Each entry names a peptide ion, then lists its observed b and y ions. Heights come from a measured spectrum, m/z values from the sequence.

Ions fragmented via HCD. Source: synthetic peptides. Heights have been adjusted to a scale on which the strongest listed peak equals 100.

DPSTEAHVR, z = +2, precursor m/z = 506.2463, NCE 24
<pre>
175.119[5] = y1
213.087[8] = b2
274.187[3] = y2
300.119[8] = b3
400.206[19] = y7²⁺
411.246[8] = y3
448.733[100] = y8²⁺
482.283[14] = y4
530.209[3] = b5
611.326[16] = y5
712.374[16] = y6
799.406[19] = y7
</pre>

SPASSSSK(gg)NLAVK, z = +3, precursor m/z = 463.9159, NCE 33
<pre>
147.113[100] = y1
185.092[65] = b2
246.181[50] = y2
256.129[42] = b3
317.218[59] = y3
343.161[26] = b4
393.745[4] = y6²⁺
430.193[12] = b5
430.302[31] = y4
437.261[11] = y7²⁺
480.777[10] = y8²⁺
517.225[8] = b6
524.293[18] = y9²⁺
544.345[71] = y5
567.809[12] = y10²⁺
603.328[9] = y11²⁺
651.854[9] = y12²⁺
786.483[10] = y6
873.515[18] = y7
960.547[13] = y8
1047.579[8] = y9
1134.611[5] = y10
</pre>

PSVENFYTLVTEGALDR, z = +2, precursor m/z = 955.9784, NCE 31
<pre>
175.119[39] = y1
185.092[43] = b2
284.160[25] = b3
290.146[3] = y2
403.230[4] = y3
413.203[49] = b4
474.267[3] = y4
527.246[24] = b5
531.289[36] = y5
660.331[19] = y6
674.314[24] = b6
761.379[73] = y7
837.378[3] = b7
860.447[63] = y8
938.425[4] = b8
973.531[49] = y9
1051.510[3] = b9
1074.579[100] = y10
1237.642[93] = y11
1384.711[37] = y12
1498.754[34] = y13
1627.796[16] = y14
1726.865[3] = y15
</pre>

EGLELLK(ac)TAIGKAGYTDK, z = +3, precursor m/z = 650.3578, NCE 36
<pre>
147.113[21] = y1
187.071[38] = b2
262.140[20] = y2
300.155[24] = b3
363.187[20] = y3
413.239[7] = b7²⁺
420.217[9] = y8²⁺
429.198[7] = b4
476.759[9] = y9²⁺
512.277[12] = y10²⁺
526.251[7] = y4
562.801[21] = y11²⁺
583.272[32] = y5
647.854[67] = y12²⁺
654.309[51] = y6
704.396[43] = y13²⁺
760.938[16] = y14²⁺
782.404[15] = y7
825.472[8] = b7
839.426[100] = y8
910.512[2] = y17²⁺
952.510[46] = y9
1023.547[53] = y10
1124.595[93] = y11
1294.700[20] = y12
1407.784[3] = y13
</pre>

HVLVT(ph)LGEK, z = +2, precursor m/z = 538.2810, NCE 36
<pre>
147.113[43] = y1
237.135[100] = b2
276.155[10] = y2
333.177[30] = y3
350.219[19] = b3
446.261[27] = y4
449.287[8] = b4
839.427[8] = y7
</pre>

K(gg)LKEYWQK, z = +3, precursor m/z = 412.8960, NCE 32
<pre>
147.113[78] = y1
231.129[7] = y3²⁺
275.171[49] = y2
312.661[8] = y4²⁺
441.229[46] = y6²⁺
461.251[100] = y3
497.771[43] = y7²⁺
613.367[11] = b4
624.314[80] = y4
753.357[77] = y5
881.452[62] = y6
994.536[39] = y7
</pre>

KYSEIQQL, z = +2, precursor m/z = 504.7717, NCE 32
<pre>
132.102[51] = y1
260.160[24] = y2
292.166[12] = b2
375.195[9] = b6²⁺
379.198[9] = b3
388.219[2] = y3
439.224[2] = b7²⁺
508.240[64] = b4
621.324[100] = b5
749.383[54] = b6
877.441[18] = b7
</pre>

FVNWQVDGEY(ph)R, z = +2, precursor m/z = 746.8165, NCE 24
<pre>
175.119[11] = y1
247.144[37] = b2
361.187[70] = b3
418.149[16] = y2
547.266[21] = b4
566.727[14] = y8²⁺
604.213[50] = y4
623.748[83] = y9²⁺
673.282[10] = y10²⁺
675.325[28] = b5
719.240[100] = y5
774.393[19] = b6
818.308[99] = y6
889.420[6] = b7
946.367[45] = y7
1132.446[59] = y8
1246.489[55] = y9
</pre>